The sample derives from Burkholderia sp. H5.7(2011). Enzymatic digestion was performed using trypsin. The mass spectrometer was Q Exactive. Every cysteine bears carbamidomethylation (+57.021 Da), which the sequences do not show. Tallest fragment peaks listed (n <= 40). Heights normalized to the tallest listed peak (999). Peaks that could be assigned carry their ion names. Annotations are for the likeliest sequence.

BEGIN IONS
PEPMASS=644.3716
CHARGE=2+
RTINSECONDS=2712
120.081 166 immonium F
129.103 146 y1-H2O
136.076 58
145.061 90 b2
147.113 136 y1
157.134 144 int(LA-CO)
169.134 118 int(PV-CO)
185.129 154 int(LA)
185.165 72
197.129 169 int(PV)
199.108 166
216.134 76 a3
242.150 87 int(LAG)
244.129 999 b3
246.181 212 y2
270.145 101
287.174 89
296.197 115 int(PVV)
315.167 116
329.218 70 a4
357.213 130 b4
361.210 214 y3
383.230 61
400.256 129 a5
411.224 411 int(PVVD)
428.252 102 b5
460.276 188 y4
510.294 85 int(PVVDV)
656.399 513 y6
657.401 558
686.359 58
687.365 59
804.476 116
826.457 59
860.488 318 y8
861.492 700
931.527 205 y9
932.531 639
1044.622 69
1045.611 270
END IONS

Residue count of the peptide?
13 residues.

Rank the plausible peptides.
SGVLAGFPVVDVK, probability 0.99

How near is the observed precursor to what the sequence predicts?
That is an error of +4.0 ppm, since the calculated m/z is 644.3690.

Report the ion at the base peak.
m/z 244.129 corresponds to b3, i.e. the first 3 residues (SGV), charge 1+.

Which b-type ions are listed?
b2, b3, b4 and b5.

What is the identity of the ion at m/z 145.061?
m/z: 145.061 | Ion: b2 | Description: the first 2 residues (SG), charge 1+